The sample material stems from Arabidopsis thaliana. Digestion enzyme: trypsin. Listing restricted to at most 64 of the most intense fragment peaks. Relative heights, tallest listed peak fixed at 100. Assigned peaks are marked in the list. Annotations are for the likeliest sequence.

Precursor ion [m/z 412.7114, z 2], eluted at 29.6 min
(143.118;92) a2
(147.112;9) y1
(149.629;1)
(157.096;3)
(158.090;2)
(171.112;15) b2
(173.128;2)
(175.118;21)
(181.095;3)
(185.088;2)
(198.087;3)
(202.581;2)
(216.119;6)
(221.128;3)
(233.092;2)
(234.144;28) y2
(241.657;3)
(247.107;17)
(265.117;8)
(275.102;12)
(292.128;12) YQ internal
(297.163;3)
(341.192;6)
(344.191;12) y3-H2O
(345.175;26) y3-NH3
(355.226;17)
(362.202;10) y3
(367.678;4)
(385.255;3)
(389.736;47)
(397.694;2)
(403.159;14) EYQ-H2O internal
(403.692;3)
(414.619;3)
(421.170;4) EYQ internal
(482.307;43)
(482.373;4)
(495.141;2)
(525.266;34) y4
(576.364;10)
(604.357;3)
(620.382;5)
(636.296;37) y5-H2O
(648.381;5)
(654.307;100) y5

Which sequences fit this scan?
GLEYQSK (prob. 0.99)

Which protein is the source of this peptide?
Probable alpha,alpha-trehalose-phosphate synthase [UDP-forming] 7 (TPS7, Q9LMI0), residues 276 to 282.

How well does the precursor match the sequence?
The calculated value is m/z 412.7111, and the resulting error is +0.8 ppm.

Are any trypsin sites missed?
Zero missed sites.

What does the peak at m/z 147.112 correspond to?
The peak at m/z 147.112 is y1: the last residue (K), charge 1+.